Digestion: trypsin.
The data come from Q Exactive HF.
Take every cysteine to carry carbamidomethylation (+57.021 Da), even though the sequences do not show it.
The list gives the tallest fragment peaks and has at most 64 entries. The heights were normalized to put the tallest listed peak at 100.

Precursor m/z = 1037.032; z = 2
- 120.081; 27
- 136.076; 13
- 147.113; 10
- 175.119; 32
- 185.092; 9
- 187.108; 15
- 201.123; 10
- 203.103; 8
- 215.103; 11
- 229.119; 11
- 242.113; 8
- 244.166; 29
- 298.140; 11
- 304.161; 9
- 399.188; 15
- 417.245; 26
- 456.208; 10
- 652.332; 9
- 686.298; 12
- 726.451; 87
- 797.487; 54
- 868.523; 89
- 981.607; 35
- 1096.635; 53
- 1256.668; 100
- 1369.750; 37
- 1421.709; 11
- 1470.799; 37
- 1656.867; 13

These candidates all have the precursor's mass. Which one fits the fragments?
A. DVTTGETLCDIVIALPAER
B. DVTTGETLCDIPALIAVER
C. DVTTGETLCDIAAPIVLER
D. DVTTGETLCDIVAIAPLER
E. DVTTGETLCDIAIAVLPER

C. b and y ion matches: 10 for A, 10 for B, 13 for C, 11 for D and 11 for E.

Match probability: 99%
Fragment ions:
| m/z | ion |
|---|---|
| 1256.668 | y11 |
| 868.523 | y8 |
| 726.451 | y6 |
| 797.487 | y7 |
| 1096.635 | y10 |
| 1470.799 | y13 |
| 1369.750 | y12 |
| 981.607 | y9 |
| 175.119 | y1 |
| 417.245 | y3 |
| 399.188 | b4-H2O |
| 187.108 | a2 |
| 1656.867 | y15 |
| 686.298 | b7-H2O |
| 229.119 | internal DI |
| 298.140 | b3-H2O |
| 215.103 | b2 |
| 456.208 | b5-H2O |
| 201.123 | internal VT |
| 304.161 | y2 |
| 185.092 | internal TT-H2O |
| 203.103 | internal TT |